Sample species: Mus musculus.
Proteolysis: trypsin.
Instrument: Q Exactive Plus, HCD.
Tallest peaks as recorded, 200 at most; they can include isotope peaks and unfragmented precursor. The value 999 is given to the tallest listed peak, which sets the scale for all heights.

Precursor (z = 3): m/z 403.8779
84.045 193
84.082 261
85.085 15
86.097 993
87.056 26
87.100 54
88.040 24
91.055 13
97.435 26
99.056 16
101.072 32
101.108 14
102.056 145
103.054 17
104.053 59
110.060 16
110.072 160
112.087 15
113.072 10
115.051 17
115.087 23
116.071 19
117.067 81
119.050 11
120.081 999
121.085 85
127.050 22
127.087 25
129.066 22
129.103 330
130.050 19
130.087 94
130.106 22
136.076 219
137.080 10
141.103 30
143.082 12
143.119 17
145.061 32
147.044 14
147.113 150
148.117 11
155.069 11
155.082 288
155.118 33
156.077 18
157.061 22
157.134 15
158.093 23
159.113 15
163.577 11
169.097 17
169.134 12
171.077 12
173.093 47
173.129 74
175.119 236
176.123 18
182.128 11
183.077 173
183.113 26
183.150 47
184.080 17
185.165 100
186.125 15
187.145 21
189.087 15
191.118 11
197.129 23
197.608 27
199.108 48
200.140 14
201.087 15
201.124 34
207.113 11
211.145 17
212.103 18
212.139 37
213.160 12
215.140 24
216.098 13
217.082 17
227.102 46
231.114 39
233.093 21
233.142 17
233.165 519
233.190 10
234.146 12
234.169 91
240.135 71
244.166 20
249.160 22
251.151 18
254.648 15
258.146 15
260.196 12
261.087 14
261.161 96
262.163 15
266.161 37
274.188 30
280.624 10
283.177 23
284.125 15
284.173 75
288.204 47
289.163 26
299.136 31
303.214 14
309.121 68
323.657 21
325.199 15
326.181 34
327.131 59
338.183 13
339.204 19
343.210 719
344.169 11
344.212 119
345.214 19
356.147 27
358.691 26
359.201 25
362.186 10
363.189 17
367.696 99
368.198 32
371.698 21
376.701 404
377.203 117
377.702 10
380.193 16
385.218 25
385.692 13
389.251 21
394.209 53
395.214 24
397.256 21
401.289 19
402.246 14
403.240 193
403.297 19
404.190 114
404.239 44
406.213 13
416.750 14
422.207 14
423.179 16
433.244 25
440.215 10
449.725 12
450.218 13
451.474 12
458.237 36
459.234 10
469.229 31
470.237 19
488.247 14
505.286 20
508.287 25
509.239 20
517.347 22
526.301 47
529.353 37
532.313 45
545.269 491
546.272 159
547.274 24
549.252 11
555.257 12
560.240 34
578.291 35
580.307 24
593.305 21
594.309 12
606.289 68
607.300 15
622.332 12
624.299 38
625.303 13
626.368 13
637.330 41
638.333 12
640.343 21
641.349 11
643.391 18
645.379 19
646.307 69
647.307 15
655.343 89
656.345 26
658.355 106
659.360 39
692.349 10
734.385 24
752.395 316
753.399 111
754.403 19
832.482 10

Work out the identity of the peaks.
y1 +K = 147.113 | y2 +H = 284.173 | y3 +L = 397.256 | y4 +E = 526.301 | y5 +E = 655.343 | y6 +P = 752.395 | y6++ = 376.701 | y7++ +I = 433.244 | b2 +EA = 201.087 | y1-H2O = 129.103 | y1-NH3 = 130.087 | y2-H2O = 266.161 | y4-H2O = 508.287 | y4-H2O++ = 254.648 | y5-H2O = 637.330 | y6-H2O = 734.385 | y6-H2O++ = 367.696 | b2-H2O = 183.077 | b4-H2O = 327.131 | b5-H2O = 440.215 | a1 = 102.056 | a2 = 173.093 | AGS internal = 216.098 | GSI-H2O internal = 240.135 | GSI internal = 258.146 | PEE internal = 356.147 | ELH-H2O internal = 362.186 | ELH internal = 380.193 | IPEE internal = 469.229 | EELH internal = 509.239 | PEELH internal = 606.289 | immonium E-H2O = 84.045 | immonium K-NH3 = 84.082 | immonium L/I = 86.097 | immonium K = 101.108 | immonium H = 110.072 | immonium K-NH3 M+1 = 85.085 | immonium L/I M+1 = 87.100 | y1-H2O M+1 = 130.106 | y1 M+1 = 148.117 | b2-H2O M+1 = 184.080 | y6-H2O++ M+1 = 368.198 | y6++ M+1 = 377.203 | y6++ M+2 = 377.702 | IPEE internal M+1 = 470.237 | y5-H2O M+1 = 638.333 | y5 M+1 = 656.345 | y6 M+1 = 753.399 | y6 M+2 = 754.403

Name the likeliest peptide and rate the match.
* EAGSIPEELHK, 0.99